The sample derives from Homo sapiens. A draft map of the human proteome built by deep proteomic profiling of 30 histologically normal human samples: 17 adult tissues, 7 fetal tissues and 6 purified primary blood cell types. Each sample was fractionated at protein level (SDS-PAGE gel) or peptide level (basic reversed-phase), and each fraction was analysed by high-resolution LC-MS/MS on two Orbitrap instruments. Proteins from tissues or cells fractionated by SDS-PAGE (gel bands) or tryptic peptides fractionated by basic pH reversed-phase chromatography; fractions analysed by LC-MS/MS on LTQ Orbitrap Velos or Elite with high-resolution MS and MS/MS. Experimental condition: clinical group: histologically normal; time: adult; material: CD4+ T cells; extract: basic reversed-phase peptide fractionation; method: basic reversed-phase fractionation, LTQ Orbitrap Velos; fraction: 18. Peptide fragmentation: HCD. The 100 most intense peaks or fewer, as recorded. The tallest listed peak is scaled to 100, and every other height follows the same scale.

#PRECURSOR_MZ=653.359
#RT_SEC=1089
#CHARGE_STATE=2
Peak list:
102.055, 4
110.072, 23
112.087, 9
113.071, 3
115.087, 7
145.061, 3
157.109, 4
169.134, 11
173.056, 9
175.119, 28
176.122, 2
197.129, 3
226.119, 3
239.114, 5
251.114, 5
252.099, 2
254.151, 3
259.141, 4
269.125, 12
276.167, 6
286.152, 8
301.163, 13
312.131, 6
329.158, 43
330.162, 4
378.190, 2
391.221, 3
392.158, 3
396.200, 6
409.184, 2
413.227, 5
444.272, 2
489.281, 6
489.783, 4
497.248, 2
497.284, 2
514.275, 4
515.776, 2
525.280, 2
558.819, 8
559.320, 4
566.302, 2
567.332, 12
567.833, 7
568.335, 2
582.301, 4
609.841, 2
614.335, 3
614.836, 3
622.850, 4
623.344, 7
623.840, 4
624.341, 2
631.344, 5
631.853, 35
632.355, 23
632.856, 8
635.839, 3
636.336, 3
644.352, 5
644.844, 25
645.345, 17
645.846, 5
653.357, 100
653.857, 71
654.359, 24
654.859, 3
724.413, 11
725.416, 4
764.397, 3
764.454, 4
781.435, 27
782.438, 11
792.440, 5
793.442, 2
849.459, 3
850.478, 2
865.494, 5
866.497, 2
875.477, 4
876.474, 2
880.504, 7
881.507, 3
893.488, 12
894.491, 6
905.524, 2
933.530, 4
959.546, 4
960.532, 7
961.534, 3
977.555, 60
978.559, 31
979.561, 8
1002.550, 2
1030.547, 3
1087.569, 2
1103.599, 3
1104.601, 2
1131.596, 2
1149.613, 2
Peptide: [Carbamyl]-ERPVGPLTHTR (very high, 99%)
Formula: C55H92N20O17
Intensity explained: 81%
Bond coverage: 9 of 10
Organism: Homo sapiens
Peak labels:
| m/z | ion |
|---|---|
| 175.119 | y1 |
| 276.167 | y2 |
| 413.227 | y3 |
| 514.275 | y4 |
| 724.413 | y6 |
| 781.435 | y7 |
| 391.221 | y7 2+ |
| 880.504 | y8 |
| 977.555 | y9 |
| 489.281 | y9 2+ |
| 567.332 | y10 2+ |
| 173.056 | b1 |
| 329.158 | b2 |
| 525.280 | b4 |
| 582.301 | b5 |
| 792.440 | b7 |
| 893.488 | b8 |
| 1030.547 | b9 |
| 515.776 | b9 2+ |
| 1131.596 | b10 |
| 566.302 | b10 2+ |
| 157.109 | y1-H2O |
| 259.141 | y2-NH3 |
| 396.200 | y3-NH3 |
| 497.248 | y4-NH3 |
| 959.546 | y9-H2O |
| 960.532 | y9-NH3 |
| 558.819 | y10-NH3 2+ |
| 312.131 | b2-NH3 |
| 409.184 | b3-NH3 |
| 875.477 | b8-H2O |
| 145.061 | a1 |
| 301.163 | a2 |
| 497.284 | a4 |
| 865.494 | a8 |
| 1002.550 | a9 |
| 1103.599 | a10 |
| 644.352 | p-H2O 2+ |
| 644.844 | p-NH3 2+ |
| 653.357 | p 2+ |
| 169.134 | int. PV-CO |
| 197.129 | int. PV |
| 239.114 | int. TH |
| 254.151 | int. PVG |
| 102.055 | Imm-E |
| 110.072 | Imm-H |
| 112.087 | Imm-R-NH3 |
| 176.122 | y1 M+1 |
| 330.162 | b2 M+1 |
| 489.783 | y9 2+ M+1 |
| 559.320 | y10-NH3 2+ M+1 |
| 567.833 | y10 2+ M+1 |
| 568.335 | y10 2+ M+2 |
| 645.345 | p-NH3 2+ M+1 |
| 645.846 | p-NH3 2+ M+2 |
| 653.857 | p 2+ M+1 |
| 654.359 | p 2+ M+2 |
| 654.859 | p 2+ M+3 |
| 725.416 | y6 M+1 |
| 782.438 | y7 M+1 |
| 793.442 | b7 M+1 |
| 866.497 | a8 M+1 |
| 876.474 | b8-H2O M+1 |
| 881.507 | y8 M+1 |
| 894.491 | b8 M+1 |
| 961.534 | y9-NH3 M+1 |
| 978.559 | y9 M+1 |
| 979.561 | y9 M+2 |
| 1104.601 | a10 M+1 |